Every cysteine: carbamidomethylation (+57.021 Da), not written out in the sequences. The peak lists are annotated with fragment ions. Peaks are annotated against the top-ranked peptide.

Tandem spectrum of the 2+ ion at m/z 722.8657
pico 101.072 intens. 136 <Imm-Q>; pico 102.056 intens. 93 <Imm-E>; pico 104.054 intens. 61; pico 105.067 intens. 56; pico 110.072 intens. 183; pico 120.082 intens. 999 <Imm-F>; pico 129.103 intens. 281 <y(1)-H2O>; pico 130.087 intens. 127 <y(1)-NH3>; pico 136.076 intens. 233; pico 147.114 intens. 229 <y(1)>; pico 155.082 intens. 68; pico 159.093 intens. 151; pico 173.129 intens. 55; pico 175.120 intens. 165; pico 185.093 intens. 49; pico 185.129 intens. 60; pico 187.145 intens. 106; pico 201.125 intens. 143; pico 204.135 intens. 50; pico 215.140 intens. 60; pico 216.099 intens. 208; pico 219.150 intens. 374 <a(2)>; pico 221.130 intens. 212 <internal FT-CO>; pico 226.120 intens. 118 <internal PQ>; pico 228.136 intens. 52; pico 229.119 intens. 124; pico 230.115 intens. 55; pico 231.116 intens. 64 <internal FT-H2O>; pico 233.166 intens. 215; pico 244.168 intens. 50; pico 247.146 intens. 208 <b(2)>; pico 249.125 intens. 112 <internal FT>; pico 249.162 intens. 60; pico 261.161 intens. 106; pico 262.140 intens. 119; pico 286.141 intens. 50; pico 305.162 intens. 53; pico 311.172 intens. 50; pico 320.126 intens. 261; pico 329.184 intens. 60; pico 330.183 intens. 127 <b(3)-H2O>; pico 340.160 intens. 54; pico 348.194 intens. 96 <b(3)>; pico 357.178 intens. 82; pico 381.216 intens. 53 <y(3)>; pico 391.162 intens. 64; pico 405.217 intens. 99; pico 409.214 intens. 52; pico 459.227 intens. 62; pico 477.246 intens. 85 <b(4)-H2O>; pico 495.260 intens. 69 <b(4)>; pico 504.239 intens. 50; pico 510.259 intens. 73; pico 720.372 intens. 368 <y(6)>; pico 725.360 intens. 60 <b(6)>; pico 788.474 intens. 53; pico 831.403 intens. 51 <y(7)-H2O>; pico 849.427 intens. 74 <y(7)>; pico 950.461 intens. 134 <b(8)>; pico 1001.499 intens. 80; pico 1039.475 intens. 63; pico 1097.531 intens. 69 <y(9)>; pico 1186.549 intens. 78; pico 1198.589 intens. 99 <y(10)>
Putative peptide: VFTFTEPQNSFK
Chance of being right: 99%
Other contenders: none close
PTMs: none; Theoretical neutral mass: 1443.7034 Da; Share of listed intensity explained: 53%; Backbone bonds with an ion: 8 of 11; Taxon: Candida albicans; Measured neutral mass: 1443.717 Da

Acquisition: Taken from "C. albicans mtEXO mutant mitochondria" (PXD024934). This one is from Candida albicans. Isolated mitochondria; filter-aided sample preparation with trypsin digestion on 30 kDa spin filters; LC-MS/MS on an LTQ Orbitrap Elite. The digestion used trypsin. Which instrument and fragmentation? LTQ Orbitrap Elite and HCD.